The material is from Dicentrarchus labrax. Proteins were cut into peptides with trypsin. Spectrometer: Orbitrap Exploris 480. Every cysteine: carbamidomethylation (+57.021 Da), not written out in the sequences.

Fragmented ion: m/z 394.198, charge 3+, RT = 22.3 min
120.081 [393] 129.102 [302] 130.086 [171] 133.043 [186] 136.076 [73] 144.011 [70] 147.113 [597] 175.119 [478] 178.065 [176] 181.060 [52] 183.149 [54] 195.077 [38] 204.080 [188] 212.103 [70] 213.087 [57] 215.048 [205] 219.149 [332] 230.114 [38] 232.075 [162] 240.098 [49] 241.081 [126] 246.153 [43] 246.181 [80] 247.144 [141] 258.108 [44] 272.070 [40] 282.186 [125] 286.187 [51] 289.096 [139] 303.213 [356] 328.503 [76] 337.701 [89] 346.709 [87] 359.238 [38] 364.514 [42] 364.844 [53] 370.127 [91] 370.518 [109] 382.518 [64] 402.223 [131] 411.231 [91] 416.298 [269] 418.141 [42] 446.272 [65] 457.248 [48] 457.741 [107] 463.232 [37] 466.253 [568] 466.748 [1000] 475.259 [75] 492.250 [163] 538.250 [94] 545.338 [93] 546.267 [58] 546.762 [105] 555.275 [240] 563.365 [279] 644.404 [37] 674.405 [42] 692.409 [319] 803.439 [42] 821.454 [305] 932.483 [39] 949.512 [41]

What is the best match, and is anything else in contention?
ACQEEFIKR (99%)

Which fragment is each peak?
- 466.748: y7-NH3^2
- 466.253: y7-H2O^2
- 175.119: y1
- 120.081: imm F
- 303.213: y2
- 692.409: y5
- 821.454: y6
- 563.365: y4
- 416.298: y3
- 555.275: y8^2
- 204.080: a2
- 133.043: imm C(cam)
- 232.075: b2
- 289.096: int. CQ
- 402.223: y6-H2O^2
- 282.186: y4^2
- 370.518: y8^3
- 546.762: y8-NH3^2
- 411.231: y6^2
- 337.701: y5-H2O^2
- 346.709: y5^2
- 475.259: y7^2
- 546.267: y8-H2O^2
- 286.187: y2-NH3
- 240.098: int. QE-H2O
- 258.108: int. QE
- 674.405: y5-H2O
- 418.141: int. CQE
- 803.439: y6-H2O
- 949.512: y7
- 932.483: y7-NH3
- 230.114: int. QE-CO